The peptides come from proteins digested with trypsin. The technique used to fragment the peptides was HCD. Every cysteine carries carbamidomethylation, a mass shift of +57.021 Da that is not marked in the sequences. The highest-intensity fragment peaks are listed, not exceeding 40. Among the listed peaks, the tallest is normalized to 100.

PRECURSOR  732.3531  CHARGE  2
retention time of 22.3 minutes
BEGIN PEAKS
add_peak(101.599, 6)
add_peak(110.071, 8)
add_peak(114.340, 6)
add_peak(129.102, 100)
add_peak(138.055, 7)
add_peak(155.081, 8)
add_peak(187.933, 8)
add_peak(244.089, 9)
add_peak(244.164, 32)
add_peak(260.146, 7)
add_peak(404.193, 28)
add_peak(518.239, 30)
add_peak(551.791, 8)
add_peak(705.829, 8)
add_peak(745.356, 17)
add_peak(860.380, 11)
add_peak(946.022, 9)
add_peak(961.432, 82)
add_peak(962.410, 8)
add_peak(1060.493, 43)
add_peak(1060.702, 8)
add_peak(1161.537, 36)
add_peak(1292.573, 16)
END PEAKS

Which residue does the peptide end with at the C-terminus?
Lysine, K.

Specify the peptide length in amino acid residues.
The peptide is 12 residues long.

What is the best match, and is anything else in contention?
- [+43.0058]-KMTVTDQVNCPK (confident, 99%)

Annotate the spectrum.
129.10 y1-H2O+
961.43 y8+
1060.49 b9+
1161.54 y10+
244.16 y2+
518.24 y4+
404.19 b3+
745.36 y6+
1292.57 y11+
860.38 y7+
244.09 internal-DQ

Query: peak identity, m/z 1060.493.
m/z 1060.493 is b9+: the first 9 residues (KMTVTDQVN), charge 1+.